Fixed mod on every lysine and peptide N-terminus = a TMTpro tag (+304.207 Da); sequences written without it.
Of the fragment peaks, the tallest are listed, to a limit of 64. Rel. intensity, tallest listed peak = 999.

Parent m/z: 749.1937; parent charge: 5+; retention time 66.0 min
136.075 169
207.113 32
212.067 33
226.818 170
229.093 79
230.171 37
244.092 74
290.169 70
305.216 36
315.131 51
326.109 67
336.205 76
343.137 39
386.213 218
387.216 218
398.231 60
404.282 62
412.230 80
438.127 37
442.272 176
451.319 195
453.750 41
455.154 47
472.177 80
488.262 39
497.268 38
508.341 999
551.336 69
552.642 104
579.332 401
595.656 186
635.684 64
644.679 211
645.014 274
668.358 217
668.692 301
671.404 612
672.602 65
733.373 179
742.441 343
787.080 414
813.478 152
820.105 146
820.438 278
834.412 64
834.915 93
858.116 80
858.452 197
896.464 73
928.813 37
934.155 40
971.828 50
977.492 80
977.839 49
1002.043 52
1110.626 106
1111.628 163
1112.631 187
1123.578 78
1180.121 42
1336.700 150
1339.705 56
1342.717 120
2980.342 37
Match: HHPFTSPKDEFAQDLVNNNEAAYGK [0.99]
PTMs: only the fixed ones | Chemical formula: C149[13C]21H256N38[15N]6O50 | Monoisotopic mass: 3740.9369 Da | Matched intensity: 71% | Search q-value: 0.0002 | From protein: Aspartate--tRNA(Asp/Asn) ligase (aspS, Q6MI59) | Precursor neutral mass: 3740.932 Da
Matched peaks:
136.075 169 imm. Y
207.113 32 ?
212.067 33 ?
226.818 170 ?
229.093 79 internal NN
230.171 37 ?
244.092 74 internal QD
290.169 70 b(2)++
305.216 36 tag ion
315.131 51 internal AQD
326.109 67 ?
336.205 76 y(3)++
343.137 39 internal NNN
386.213 218 ?
387.216 218 ?
398.231 60 ?
404.282 62 ?
412.230 80 b(4)++
438.127 37 ?
442.272 176 b(1)
451.319 195 y(1)
453.750 41 b(5)-H2O++
455.154 47 ?
472.177 80 internal NNNE
488.262 39 ?
497.268 38 b(6)-H2O++
508.341 999 y(2)
551.336 69 a(2)
552.642 104 b(9)+++
579.332 401 b(2)
595.656 186 b(10)+++
635.684 64 ?
644.679 211 b(11)+++
645.014 274 b(11)+++ M+1
668.358 217 b(12)+++
668.692 301 b(12)+++ M+1
671.404 612 y(3)
672.602 65 ?
733.373 179 ?
742.441 343 y(4)
787.080 414 b(15)+++
813.478 152 y(5)
820.105 146 b(16)+++
820.438 278 b(16)+++ M+1
834.412 64 ?
834.915 93 ?
858.116 80 b(17)+++
858.452 197 b(17)+++ M+1
896.464 73 ?
928.813 37 ?
934.155 40 b(19)+++
971.828 50 ?
977.492 80 ?
977.839 49 ?
1002.043 52 b(12)++
1110.626 106 ?
1111.628 163 ?
1112.631 187 ?
1123.578 78 b(14)++
1180.121 42 b(15)++
1336.700 150 ?
1339.705 56 ?
1342.717 120 ?
2980.342 37 ?

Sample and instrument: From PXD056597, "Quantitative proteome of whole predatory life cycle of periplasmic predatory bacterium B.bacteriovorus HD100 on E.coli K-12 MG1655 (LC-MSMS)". The specimen is from Bdellovibrio bacteriovorus HD100. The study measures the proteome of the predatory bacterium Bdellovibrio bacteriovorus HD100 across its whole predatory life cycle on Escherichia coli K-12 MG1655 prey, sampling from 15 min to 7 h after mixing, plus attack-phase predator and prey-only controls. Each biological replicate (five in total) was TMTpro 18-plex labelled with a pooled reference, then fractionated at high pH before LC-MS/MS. The sample: strain: HD100 and K-12 MG1655; material: cell pellet; genotype: wild type; medium: Ca/HEPES buffer. Digestion of the proteins employed trypsin. Analysis was carried out on Orbitrap Fusion Lumos.